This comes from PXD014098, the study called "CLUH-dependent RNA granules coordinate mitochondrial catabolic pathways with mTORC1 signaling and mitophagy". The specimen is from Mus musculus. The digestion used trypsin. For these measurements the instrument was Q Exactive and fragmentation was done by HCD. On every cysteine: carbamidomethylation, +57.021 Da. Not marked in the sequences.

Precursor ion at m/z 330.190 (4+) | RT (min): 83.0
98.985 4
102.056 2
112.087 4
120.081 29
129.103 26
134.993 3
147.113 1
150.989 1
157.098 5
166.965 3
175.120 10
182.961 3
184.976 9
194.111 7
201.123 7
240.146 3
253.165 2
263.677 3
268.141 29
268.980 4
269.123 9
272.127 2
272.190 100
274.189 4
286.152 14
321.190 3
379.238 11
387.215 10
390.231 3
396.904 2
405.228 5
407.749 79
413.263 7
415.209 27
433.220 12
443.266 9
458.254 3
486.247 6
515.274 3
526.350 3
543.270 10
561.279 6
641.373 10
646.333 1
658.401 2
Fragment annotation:
m/z 102.056: a1
m/z 112.087: R-NH3 immonium
m/z 120.081: F immonium
m/z 129.103: int. GV-CO
m/z 157.098: int. GV
m/z 175.120: y1
m/z 263.677: y4-NH3++
m/z 268.141: b2-H2O
m/z 269.123: b2-NH3
m/z 272.127: int. GVD
m/z 272.190: y4++
m/z 274.189: y2
m/z 286.152: b2
m/z 321.190: y5-NH3++
m/z 379.238: y6++
m/z 396.904: y10+++
m/z 405.228: a3
m/z 407.749: y7++
m/z 413.263: y3-NH3
m/z 415.209: b3-H2O
m/z 433.220: b3
m/z 443.266: y8++
m/z 486.247: b4-H2O
m/z 526.350: y4-NH3
m/z 543.270: b5-H2O
m/z 561.279: b5
m/z 641.373: y5-NH3
m/z 658.401: y5
Likeliest peptide: ERFAGVDIRVR [99%]
PTMs: none | Elemental formula: C57H96N20O16 | Explained intensity: 86% | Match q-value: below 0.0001 | Taxon: Mus musculus | Precursor neutral mass: 1316.731 Da